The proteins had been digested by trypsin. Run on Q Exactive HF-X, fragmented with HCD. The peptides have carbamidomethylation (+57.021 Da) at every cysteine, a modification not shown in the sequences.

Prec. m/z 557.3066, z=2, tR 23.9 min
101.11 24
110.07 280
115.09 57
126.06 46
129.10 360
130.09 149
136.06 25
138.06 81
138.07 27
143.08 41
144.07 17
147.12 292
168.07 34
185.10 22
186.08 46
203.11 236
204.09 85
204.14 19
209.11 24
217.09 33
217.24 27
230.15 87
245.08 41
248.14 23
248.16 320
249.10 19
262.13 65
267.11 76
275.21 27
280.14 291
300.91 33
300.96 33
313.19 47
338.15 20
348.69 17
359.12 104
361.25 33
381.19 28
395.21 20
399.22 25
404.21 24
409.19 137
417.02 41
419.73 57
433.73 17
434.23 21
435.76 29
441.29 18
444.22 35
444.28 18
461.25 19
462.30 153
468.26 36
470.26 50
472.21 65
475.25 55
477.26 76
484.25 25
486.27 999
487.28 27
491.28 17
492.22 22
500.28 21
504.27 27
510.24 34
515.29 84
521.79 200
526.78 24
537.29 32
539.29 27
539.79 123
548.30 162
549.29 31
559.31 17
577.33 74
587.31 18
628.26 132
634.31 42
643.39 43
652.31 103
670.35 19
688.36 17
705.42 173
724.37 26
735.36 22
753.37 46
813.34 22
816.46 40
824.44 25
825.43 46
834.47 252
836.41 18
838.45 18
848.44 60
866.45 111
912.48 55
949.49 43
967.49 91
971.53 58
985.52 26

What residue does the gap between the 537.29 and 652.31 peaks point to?
Peak-to-peak difference 115.02; matches aspartate (D), residue mass 115.03.

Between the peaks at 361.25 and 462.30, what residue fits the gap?
Here the gap is 101.05, a match for threonine (T) with its residue mass of 101.05.

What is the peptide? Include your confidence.
AAHEKDTLTK [0.99]

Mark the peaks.
147.12 → y1 +K
248.16 → y2 +T
361.25 → y3 +L
462.30 → y4 +T
577.33 → y5 +D
705.42 → y6 +K
834.47 → y7 +E
971.53 → y8 +H
486.27 → y8++
521.79 → y9++ +A
143.08 → b2 +AA
280.14 → b3 +H
409.19 → b4 +E
537.29 → b5 +K
652.31 → b6 +D
753.37 → b7 +T
866.45 → b8 +L
433.73 → b8++
967.49 → b9 +T
484.25 → b9++
129.10 → y1-H2O
130.09 → y1-NH3
230.15 → y2-H2O
444.28 → y4-H2O
559.31 → y5-H2O
816.46 → y7-H2O
477.26 → y8-H2O++
262.13 → b3-H2O
634.31 → b6-H2O
735.36 → b7-H2O
848.44 → b8-H2O
949.49 → b9-H2O
475.25 → b9-H2O++
115.09 → a2
381.19 → a4
838.45 → a8
548.30 → precursor-H2O++
209.11 → int. AH
217.09 → int. DT
249.10 → int. HE-H2O
267.11 → int. HE
338.15 → int. AHE
395.21 → int. HEK
510.24 → int. HEKD
101.11 → immonium K
110.07 → immonium H

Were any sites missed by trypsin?
Total missed: 1 (after K5).